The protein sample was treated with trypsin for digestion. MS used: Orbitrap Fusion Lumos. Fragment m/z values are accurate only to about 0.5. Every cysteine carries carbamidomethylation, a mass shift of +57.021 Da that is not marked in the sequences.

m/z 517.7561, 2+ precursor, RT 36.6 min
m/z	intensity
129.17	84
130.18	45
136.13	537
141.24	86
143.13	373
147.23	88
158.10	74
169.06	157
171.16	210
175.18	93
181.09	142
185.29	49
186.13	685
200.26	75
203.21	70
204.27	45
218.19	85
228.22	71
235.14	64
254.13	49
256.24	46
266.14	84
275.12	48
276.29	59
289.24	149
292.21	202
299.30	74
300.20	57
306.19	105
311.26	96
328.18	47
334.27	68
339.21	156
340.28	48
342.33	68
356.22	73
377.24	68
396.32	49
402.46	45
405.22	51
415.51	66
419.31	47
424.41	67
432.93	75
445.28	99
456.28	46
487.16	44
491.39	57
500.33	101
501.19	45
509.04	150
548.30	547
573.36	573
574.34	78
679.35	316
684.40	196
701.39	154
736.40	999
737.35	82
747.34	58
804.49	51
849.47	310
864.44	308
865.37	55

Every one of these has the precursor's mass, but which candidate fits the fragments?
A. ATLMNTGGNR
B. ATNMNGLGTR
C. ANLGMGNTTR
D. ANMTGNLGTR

The answer is C.

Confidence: very strong, 99%
Peaks accounted for:
- 736.40: y7
- 186.13: b2
- 548.30: y5
- 679.35: y6
- 849.47: y8
- 169.06: b2-NH3
- 339.21: b4-NH3
- 509.04: precursor-H2O++
- 175.18: y1
- 737.35: y7 isotope
- 299.30: b3
- 356.22: b4
- 377.24: y3
- 276.29: y2
- 491.39: y4
- 328.18: a4
- 487.16: b5